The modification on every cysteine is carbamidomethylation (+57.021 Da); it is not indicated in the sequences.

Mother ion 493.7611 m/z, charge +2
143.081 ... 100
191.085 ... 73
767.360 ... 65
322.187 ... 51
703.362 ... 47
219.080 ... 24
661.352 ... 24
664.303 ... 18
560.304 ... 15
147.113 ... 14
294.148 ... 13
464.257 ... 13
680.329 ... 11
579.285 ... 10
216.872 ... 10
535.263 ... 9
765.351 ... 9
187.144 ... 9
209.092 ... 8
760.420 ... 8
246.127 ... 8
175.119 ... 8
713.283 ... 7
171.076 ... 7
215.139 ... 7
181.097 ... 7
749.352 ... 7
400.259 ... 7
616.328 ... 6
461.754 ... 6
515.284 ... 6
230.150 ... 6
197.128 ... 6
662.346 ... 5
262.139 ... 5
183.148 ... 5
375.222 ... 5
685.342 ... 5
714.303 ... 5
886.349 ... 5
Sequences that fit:
#1 EPVTGQIDK 0.90
Molecular formula: C42H71N11O16; Calculated monoisotopic mass: 985.5080 Da; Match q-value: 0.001; Source protein: E3 ubiquitin-protein ligase RBBP6 (RBBP6, A0AAA9RXX2); Location: 1606-1614; Species: Bos taurus; Observed mass: 985.508 Da; Residues whose order the peaks leave open: E1-P2, G5-Q6
Fragment ions: {"147.11": "y1", "209.09": "b2-H2O", "262.14": "y2", "375.22": "y3", "560.30": "y5", "661.35": "y6", "760.42": "y7"}

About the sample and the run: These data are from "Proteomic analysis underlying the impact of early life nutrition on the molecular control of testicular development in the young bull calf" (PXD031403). The sample analysed here came from Bos taurus. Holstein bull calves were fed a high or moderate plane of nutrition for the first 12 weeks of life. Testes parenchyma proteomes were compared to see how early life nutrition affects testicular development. Conditions of this sample: material: testes parenchyma. Enzyme used for proteolysis: trypsin. The measurements used Q Exactive as the mass spectrometer and HCD for fragmentation.